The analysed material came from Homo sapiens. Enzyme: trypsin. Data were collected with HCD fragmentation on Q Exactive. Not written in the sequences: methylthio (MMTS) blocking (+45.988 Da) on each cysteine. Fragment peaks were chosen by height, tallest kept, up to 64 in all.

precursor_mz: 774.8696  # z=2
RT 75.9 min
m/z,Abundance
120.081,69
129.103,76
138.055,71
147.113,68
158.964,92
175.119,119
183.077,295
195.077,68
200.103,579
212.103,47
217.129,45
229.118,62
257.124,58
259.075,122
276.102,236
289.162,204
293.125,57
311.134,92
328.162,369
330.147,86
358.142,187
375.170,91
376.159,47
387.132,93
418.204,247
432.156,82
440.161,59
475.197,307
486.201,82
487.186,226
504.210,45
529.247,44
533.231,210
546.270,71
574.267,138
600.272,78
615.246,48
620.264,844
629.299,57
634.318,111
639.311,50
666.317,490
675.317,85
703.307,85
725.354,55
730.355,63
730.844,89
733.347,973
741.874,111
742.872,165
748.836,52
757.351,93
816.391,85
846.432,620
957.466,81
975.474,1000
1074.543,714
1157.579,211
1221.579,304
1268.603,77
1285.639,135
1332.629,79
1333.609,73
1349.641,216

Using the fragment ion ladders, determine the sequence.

Given a precursor m/z of 774.8696 and a charge of 2+, the neutral mass equals 1547.725 Da.

Take water plus a proton (19.018) as the start and read the y series from the C-terminus:
y1 175.119: +156.101 = R
y2 289.162: +114.043 = N
y3 418.204: +129.042 = E
y4 533.231: +115.027 = D
y5 620.264: +87.033 = S
y6 733.347: +113.083 = L/I
y7 846.432: +113.085 = L/I
y8 975.474: +129.042 = E
y9 1074.543: +99.069 = V
y10 1221.579: +147.036 = M(+15.99)
y11 1349.641: +128.062 = Q
Step from the last y ion to MH+: 199.09 = a gap, perhaps A + Q

b series read N-terminus first; origin at a proton (1.007):
b2 200.103: +199.096 = a gap, perhaps A + Q
b3 328.162: +128.059 = Q
b4 475.197: +147.035 = M(+15.99)
b5 574.267: +99.070 = V
b6 703.307: +129.040 = E
b7 816.391: +113.084 = L/I

Sequence with mass gaps: [gap 199.096]QM(ox)VELLSDENR. Any L could be I.

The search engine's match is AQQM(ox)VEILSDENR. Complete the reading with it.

199.096 Da is AQ, whose residues add up to 199.096.
The whole peptide comes to 1547.725 Da, against 1547.725 measured.

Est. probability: 0.99
Assigned peaks: 975.474 -> y8; 733.347 -> y6; 620.264 -> y5; 1074.543 -> y9; 846.432 -> y7; 200.103 -> b2; 666.317 -> y11-H2O^2; 328.162 -> b3; 475.197 -> b4; 1221.579 -> y10; 183.077 -> b2-NH3; 418.204 -> y3; 276.102 -> internal-QM(ox); 1349.641 -> y11; 1157.579 -> y10-CH4SO; 533.231 -> y4; 289.162 -> y2; 742.872 -> parent-CH4SO^2; 574.267 -> b5; 1285.639 -> y11-CH4SO; 175.119 -> y1; 311.134 -> b3-NH3; 375.170 -> internal-QM(ox)V; 730.844 -> y12-NH3^2; 675.317 -> y11^2; 703.307 -> b6; 816.391 -> b7; 957.466 -> y8-H2O; 546.270 -> a5; 229.118 -> internal-VE; 257.124 -> internal-QQ; 639.311 -> b6-CH4SO; 504.210 -> internal-QM(ox)VE